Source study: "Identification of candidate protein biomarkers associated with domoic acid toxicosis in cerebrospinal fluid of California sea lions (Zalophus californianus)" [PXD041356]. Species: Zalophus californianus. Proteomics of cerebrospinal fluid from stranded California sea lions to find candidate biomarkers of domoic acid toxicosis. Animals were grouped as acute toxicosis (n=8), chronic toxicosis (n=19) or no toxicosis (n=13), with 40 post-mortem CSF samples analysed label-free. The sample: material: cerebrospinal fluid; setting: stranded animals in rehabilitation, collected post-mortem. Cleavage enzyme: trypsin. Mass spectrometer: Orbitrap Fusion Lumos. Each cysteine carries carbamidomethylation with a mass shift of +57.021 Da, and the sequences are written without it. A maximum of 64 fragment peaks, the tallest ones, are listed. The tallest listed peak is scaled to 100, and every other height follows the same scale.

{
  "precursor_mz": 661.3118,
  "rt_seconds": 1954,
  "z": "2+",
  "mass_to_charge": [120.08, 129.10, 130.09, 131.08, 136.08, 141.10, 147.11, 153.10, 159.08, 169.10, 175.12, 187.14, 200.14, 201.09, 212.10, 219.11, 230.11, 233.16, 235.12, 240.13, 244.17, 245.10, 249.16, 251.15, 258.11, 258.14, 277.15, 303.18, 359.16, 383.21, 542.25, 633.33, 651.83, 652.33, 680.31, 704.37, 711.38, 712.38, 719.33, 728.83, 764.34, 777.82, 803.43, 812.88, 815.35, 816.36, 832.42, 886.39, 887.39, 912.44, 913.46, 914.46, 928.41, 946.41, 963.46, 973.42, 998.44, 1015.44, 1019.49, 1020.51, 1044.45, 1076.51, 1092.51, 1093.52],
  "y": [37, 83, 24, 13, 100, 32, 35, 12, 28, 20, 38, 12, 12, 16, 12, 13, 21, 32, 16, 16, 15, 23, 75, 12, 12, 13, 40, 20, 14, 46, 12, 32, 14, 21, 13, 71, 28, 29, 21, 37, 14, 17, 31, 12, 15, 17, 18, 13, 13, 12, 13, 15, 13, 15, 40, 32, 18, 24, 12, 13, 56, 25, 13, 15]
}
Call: TGAECVASNSLGR
Conf.: very high
Lower-ranked matches: n/a
PTMs: only the fixed ones
Elemental formula: C51H88N18O21S
Mass error: -0.1 ppm
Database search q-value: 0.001
From protein: Cell surface glycoprotein MUC18 (MCAM, A0A6J2BTV5)
Species: Zalophus californianus
Observed mass: 1320.609 Da
Stretches of unproven order: T1-G2, S8-G12
Peak assignments: a2+ (131.08), b2+ (159.08), y1+ (175.12), b3-H2O+ (212.10), b3+ (230.11), b4+ (359.16), y6+ (633.33), y7+ (704.37), y8+ (803.43), y9+ (963.46), y10+ (1092.51), y10+ 13C (1093.52)